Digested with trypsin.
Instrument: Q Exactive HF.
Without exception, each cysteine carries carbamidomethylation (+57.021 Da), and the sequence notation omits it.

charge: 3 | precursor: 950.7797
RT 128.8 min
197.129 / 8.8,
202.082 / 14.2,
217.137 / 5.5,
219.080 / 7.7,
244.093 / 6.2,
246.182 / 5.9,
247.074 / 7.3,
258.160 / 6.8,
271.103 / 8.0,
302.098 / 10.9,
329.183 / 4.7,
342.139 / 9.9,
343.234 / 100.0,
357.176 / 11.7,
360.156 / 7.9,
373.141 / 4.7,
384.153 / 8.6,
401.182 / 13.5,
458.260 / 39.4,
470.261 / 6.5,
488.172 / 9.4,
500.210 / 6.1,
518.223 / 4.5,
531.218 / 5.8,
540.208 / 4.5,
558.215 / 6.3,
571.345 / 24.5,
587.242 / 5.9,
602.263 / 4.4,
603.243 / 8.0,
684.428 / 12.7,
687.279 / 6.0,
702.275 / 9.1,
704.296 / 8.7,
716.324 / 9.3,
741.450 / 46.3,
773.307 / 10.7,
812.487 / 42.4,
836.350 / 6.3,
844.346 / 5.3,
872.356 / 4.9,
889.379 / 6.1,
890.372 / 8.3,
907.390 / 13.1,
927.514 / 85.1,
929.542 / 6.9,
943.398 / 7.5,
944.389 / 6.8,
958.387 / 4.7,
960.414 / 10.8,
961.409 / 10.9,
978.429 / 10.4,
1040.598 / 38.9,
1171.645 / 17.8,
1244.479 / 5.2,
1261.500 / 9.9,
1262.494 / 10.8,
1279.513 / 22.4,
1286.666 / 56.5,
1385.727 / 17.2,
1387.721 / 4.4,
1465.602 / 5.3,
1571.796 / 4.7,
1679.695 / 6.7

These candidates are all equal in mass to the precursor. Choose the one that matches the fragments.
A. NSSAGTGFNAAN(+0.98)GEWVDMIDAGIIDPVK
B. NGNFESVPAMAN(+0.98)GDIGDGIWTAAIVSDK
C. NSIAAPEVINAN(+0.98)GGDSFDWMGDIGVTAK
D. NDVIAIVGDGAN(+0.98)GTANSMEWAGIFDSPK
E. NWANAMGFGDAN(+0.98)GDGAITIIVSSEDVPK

A, i.e. NSSAGTGFNAAN(+0.98)GEWVDMIDAGIIDPVK.

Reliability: 95%
Identified fragments: 197.129 internal-PV, 202.082 b2, 219.080 internal-DM-CO, 244.093 internal-AN(+0.98)G, 246.182 y2, 247.074 internal-DM, 271.103 b3-H2O, 302.098 internal-N(+0.98)GE, 342.139 b4-H2O, 343.234 y3, 357.176 internal-IDAG, 360.156 internal-DMI, 401.182 internal-WVD, 458.260 y4, 500.210 b6-H2O, 518.223 b6, 558.215 b7-NH3, 571.345 y5, 684.428 y6, 704.296 b8-H2O, 741.450 y7, 812.487 y8, 836.350 b9, 889.379 b10-H2O, 890.372 b10-NH3, 907.390 b10, 927.514 y9, 960.414 b11-H2O, 961.409 b11-NH3, 978.429 b11, 1040.598 y10, 1171.645 y11, 1261.500 b14-H2O, 1262.494 b14-NH3, 1279.513 b14, 1286.666 y12, 1385.727 y13, 1465.602 b15, 1679.695 b17